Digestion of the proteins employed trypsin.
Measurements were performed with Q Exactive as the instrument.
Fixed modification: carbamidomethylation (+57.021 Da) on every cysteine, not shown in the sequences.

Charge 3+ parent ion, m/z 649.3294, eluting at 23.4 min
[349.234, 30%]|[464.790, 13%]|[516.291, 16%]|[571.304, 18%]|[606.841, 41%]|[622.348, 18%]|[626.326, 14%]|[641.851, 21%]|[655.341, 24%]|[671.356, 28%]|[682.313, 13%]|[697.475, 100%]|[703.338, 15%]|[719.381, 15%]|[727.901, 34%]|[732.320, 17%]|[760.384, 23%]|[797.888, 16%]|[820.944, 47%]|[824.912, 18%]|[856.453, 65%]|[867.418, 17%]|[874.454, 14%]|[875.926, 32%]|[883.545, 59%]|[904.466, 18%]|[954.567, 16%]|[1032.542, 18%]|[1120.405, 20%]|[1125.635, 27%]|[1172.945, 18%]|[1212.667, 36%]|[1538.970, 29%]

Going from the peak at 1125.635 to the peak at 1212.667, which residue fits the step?
Observed 87.032, residue mass 87.032, matched to serine (S).

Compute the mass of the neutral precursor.
Using (m/z − 1.00728) × 3, the mass is 1944.966 Da.

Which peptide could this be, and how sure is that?
#1 M(ox)SAGELESGNAGEPAKLIR, almost certain, 99%

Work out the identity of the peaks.
y6 697.475 | y6(2+) 349.234 | y8 883.545 | y9 954.567 | y11 1125.635 | y12 1212.667 | y12(2+) 606.841 | y13(2+) 671.356 | y14(2+) 727.901 | y16(2+) 820.944 | y17(2+) 856.453 | y17(3+) 571.304 | y14-NH3(2+) 719.381